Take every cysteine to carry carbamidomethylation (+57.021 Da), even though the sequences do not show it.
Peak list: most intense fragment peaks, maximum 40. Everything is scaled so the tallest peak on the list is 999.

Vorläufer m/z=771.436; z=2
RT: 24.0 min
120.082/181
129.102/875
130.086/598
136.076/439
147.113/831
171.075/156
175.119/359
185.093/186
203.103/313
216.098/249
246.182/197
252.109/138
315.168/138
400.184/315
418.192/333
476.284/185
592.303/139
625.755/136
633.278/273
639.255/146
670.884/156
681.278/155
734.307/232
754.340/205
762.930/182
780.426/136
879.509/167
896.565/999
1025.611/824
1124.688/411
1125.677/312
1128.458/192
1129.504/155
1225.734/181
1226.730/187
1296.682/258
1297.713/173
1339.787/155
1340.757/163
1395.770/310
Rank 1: TTNTVEPLRGNLVK
Certainty: 99%
Mods: none
Molecular formula: C66H116N20O22
Backbone bonds with an ion: 8 of 13
Source protein: Lymphocyte antigen 6D (LY6D, Q14210)
Protein's organism: Homo sapiens
Order taken from the database: P7-N11
Matched peaks:
129.102: y1-H2O
130.086: y1-NH3
147.113: y1
185.093: b2-H2O
203.103: b2
216.098: int. TN
246.182: y2
315.168: int. NTV
400.184: b4-H2O
418.192: b4
592.303: b11²⁺
762.930: p-NH3²⁺
896.565: y8
1025.611: y9
1124.688: y10
1225.734: y11
1226.730: y11+i
1296.682: b12
1339.787: y12
1395.770: b13

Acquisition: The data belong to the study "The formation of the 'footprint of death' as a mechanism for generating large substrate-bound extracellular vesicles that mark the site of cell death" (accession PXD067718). The origin of the sample is Homo sapiens. enzyme=trypsin. Fragment spectra were generated by HCD and measured on Orbitrap Eclipse.